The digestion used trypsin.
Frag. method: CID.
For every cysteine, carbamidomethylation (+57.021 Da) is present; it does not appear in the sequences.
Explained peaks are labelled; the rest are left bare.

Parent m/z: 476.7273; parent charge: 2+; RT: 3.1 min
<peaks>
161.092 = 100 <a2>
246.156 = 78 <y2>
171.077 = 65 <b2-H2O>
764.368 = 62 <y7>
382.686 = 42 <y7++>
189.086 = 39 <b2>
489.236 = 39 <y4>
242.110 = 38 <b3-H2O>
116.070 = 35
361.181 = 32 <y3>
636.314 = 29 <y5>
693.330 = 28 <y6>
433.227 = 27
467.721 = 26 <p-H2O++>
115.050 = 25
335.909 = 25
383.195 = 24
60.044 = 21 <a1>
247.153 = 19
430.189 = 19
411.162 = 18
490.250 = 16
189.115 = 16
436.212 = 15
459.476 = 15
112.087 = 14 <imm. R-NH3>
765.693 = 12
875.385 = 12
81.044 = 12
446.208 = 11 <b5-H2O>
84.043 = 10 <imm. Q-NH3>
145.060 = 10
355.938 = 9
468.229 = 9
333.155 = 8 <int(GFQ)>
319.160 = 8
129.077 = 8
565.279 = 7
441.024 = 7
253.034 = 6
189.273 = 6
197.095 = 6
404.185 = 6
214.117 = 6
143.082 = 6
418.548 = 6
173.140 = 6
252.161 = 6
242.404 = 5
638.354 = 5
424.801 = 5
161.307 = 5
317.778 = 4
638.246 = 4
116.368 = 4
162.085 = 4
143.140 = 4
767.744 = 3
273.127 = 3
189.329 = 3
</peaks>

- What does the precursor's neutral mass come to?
  Subtract 1.00728 from the m/z and multiply the result by 2: 951.440 Da.

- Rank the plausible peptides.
  STAGFQDAR
Confidence in the match: 0.99

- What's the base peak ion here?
  m/z 161.092 is assigned as a2, that is, the first 2 residues (ST), charge 1+, minus CO.